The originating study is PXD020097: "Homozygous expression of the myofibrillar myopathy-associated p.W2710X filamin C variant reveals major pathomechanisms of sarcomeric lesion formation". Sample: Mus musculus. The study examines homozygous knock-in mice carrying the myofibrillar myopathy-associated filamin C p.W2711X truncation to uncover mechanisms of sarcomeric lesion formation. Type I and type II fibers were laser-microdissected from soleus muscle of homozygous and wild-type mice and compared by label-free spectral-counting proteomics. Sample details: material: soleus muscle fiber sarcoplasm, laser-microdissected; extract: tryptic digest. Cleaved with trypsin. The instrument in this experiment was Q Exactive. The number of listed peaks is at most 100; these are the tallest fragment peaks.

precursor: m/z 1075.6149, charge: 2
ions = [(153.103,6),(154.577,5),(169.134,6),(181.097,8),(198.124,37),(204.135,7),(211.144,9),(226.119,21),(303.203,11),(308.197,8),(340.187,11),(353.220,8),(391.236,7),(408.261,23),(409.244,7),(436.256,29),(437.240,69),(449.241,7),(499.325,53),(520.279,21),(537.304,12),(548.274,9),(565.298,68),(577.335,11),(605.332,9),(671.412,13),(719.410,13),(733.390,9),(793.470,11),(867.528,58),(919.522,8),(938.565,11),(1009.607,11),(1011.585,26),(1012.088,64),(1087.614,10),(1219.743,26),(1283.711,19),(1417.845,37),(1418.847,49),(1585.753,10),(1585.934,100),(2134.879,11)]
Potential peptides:
#1 [+57.0215]-APPIEPAPTPIAAPVTAPVVGK [highly likely, 85%]
PTMs: carbamidomethylation on the N-terminus | Chemical formula: C100H164N24O28 | Precursor error: +0.3 ppm | Share of listed intensity explained: 81% | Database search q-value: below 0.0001 | Order taken from the database: P3-I4, P6-A7, P8-T9, P10-I11, P14-V15, T16-A17, P18-V19, G21-K22
Matched peaks: 1585.934 [y17], 437.240 [int(PPIE)], 565.298 [b5], 867.528 [y9], 499.325 [y5], 1418.847 [y15 13C], 198.124 [a2], 1417.845 [y15], 436.256 [b4], 1219.743 [y13], 1011.585 [y21²⁺], 408.261 [a4], 226.119 [b2], 1283.711 [b13], 671.412 [y7], 537.304 [a5], 577.335 [int(PAPTPI)], 303.203 [y3], 1009.607 [y11], 340.187 [int(PIE)], 793.470 [y17²⁺], 938.565 [y10], 211.144 [int(PI)], 733.390 [b7], 605.332 [int(PPIEPA)], 308.197 [int(PPI)], 353.220 [int(PIAA)], 204.135 [y2], 409.244 [int(PTPI)]